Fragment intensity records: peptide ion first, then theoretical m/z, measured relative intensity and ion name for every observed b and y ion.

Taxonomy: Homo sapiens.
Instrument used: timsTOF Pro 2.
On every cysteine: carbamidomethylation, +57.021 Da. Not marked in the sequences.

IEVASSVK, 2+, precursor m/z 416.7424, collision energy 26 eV
```
333.213 [92] y3
420.245 [64] y4
491.282 [47] y5
590.351 [100] y6
719.393 [66] y7
```

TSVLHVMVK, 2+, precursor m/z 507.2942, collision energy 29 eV
```
377.222 [45] y3
476.290 [90] y4
538.298 [29] b5
613.349 [51] y5
637.367 [40] b6
726.433 [100] y6
768.407 [89] b7
825.502 [52] y7
867.476 [7] b8
912.534 [34] y8
```

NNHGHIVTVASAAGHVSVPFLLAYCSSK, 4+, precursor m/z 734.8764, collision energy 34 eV
```
644.271 [69] y5
673.316 [61] b6
715.308 [8] y6
783.400 [86] b16²⁺
828.392 [26] y7
868.445 [51] y16²⁺
876.450 [55] b18²⁺
941.476 [77] y8
947.480 [82] y18²⁺
972.501 [40] b9
998.511 [80] b20²⁺
1083.057 [100] y21²⁺
1329.666 [15] b14
```

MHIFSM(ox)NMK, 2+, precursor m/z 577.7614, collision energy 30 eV
```
269.107 [67] b2
382.191 [71] b3
392.196 [30] y3
529.259 [44] b4
539.232 [100] y4
626.264 [65] y5
773.332 [34] y6
886.416 [51] y7
1023.475 [58] y8
```

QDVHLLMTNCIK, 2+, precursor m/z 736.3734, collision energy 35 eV
```
480.220 [100] b4
593.304 [47] b5
766.359 [65] y6
879.443 [46] y7
992.527 [22] y8
1052.519 [30] b9
1212.550 [63] b10
1325.634 [49] b11
```

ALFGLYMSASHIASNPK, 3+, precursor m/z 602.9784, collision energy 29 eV
```
383.714 [14] y7²⁺
389.218 [38] b4
427.230 [30] y8²⁺
445.241 [41] y4
502.302 [24] b5
506.265 [32] y10²⁺
516.278 [21] y5
571.785 [24] y11²⁺
629.362 [30] y6
653.316 [66] y12²⁺
709.858 [38] y13²⁺
738.369 [100] y14²⁺
766.421 [11] y7
796.406 [29] b7
811.903 [98] y15²⁺
853.453 [22] y8
924.490 [35] y9
1011.522 [38] y10
1142.562 [40] y11
1178.566 [18] b11
1305.626 [21] y12
```

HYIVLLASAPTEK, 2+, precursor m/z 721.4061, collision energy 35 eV
```
301.130 [15] b2
414.214 [40] b3
474.256 [54] y4
513.282 [40] b4
626.366 [56] b5
632.325 [64] y6
703.362 [98] y7
739.450 [58] b6
810.487 [81] b7
816.446 [46] y8
897.519 [66] b8
929.530 [100] y9
1028.599 [38] y10
1141.683 [55] y11
1304.746 [38] y12
```

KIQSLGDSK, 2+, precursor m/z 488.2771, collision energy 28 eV
```
519.277 [85] y5
606.309 [100] y6
734.368 [98] y7
742.409 [98] b7
829.441 [89] b8
847.452 [20] y8
```

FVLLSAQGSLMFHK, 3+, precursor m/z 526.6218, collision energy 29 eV
```
247.144 [84] b2
284.172 [61] y2
431.240 [41] y3
473.312 [54] b4
509.761 [78] y9²⁺
553.277 [82] y10²⁺
562.281 [33] y4
609.819 [67] y11²⁺
666.361 [47] y12²⁺
715.895 [32] y13²⁺
762.397 [47] y6
819.418 [100] y7
947.477 [64] y8
1018.514 [44] y9
1105.546 [25] y10
1218.630 [27] y11
```